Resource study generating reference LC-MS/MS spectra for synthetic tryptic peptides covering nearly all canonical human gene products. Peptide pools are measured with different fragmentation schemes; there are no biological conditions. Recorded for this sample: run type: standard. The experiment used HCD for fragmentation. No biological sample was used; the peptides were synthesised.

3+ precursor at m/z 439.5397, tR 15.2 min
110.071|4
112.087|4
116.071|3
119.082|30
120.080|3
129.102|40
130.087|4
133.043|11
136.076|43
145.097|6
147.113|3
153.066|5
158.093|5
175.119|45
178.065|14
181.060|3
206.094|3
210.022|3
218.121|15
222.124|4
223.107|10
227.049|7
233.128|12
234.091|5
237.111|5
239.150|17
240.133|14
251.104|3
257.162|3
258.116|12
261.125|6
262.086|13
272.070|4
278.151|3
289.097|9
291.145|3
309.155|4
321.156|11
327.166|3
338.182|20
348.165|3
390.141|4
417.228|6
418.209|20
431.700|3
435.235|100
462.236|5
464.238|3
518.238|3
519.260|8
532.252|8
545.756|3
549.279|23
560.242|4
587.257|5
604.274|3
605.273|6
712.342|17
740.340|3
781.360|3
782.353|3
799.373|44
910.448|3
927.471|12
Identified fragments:
175.119	y1 +R
338.182	y2 +Y
435.235	y3 +P
218.121	y3^2
549.279	y4 +N
712.342	y5 +Y
799.373	y6 +S
927.471	y7 +K
464.238	y7^2
262.086	b2 +TC[Carbamidomethyl]
390.141	b3 +Q
518.238	b4 +K
605.273	b5 +S
158.093	y1-NH3
321.156	y2-NH3
417.228	y3-H2O
418.209	y3-NH3
532.252	y4-NH3
348.165	y5-NH3^2
781.360	y6-H2O
782.353	y6-NH3
910.448	y7-NH3
519.260	y8-H2O^2
587.257	b5-H2O
234.091	a2
223.107	int. SY-CO
233.128	int. PY-CO
251.104	int. SY
257.162	int. QK
261.125	int. PY
289.097	int. C[Carbamidomethyl]Q
112.087	immonium R-NH3
133.043	immonium C(cam)
136.076	immonium Y
Leading candidate: TC[Carbamidomethyl]QKSYNPYR, very strong, 99%
Modified residues: carbamidomethylation on C2 | Calculated monoisotopic mass: 1315.5979 Da | Mass error: -0.5 ppm | Explained intensity: 69%